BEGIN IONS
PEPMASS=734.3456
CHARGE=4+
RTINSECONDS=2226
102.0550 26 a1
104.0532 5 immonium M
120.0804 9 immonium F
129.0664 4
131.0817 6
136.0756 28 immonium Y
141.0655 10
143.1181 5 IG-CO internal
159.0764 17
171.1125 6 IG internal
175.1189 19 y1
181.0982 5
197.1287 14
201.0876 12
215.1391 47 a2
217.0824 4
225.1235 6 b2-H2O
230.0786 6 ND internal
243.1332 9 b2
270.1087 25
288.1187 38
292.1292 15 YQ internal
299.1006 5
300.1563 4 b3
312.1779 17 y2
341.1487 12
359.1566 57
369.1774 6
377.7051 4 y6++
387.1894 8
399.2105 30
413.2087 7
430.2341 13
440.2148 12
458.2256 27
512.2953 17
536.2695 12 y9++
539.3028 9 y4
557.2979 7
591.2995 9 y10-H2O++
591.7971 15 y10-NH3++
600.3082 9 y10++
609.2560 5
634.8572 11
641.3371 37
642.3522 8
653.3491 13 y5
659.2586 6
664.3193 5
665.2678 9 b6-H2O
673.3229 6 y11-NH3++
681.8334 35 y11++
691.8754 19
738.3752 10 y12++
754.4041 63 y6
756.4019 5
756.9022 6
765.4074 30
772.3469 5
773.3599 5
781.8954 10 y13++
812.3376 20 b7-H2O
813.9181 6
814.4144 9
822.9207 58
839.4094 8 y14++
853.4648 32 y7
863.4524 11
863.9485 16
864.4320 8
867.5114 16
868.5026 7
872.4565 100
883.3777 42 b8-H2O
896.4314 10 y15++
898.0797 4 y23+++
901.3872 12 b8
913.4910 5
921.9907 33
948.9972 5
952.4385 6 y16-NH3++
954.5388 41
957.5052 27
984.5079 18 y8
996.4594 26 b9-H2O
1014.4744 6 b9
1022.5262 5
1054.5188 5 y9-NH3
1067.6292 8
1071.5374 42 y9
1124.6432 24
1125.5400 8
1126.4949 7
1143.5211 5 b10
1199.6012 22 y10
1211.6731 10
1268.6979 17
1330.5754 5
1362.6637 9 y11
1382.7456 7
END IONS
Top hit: EIGMDHFALENDSLYQSMVTNNLHR
Reliability: 0.99
Mods: none
Formula: C125H192N36O42S2
Calculated monoisotopic mass: 2933.3436 Da
Bond coverage: 18 of 24
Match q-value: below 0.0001
From protein: Coproporphyrinogen-III oxidase (Celly_2211, F0RFQ7)
Location: 284-308
Neutral mass: 2933.353 Da
Residues whose order the peaks leave open: E1-I2, M4-A8, N22-L23
Likely also present: ASEAVVDFNGSGLSLIEISHR, charge 3, m/z 734.38; its peaks: b2 159.0764, b3 288.1187, b4 359.1566, y3 399.2105, b5 458.2256, y4 512.2953, b6 557.2979, y5 641.3371, y7 867.5114, y8 954.5388, y9 1067.6292, y10 1124.6432, y11 1211.6731, y12 1268.6979, y13 1382.7456

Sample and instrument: Organisms in this study: Cellulophaga lytica and Pseudosulfitobacter pseudonitzschiae. Experimental condition: material: cells from agar colonies; medium: RMAR agar (1.2% agar). Proteolysis: trypsin. Fragmentation by HCD; spectra measured on Orbitrap Exploris 480.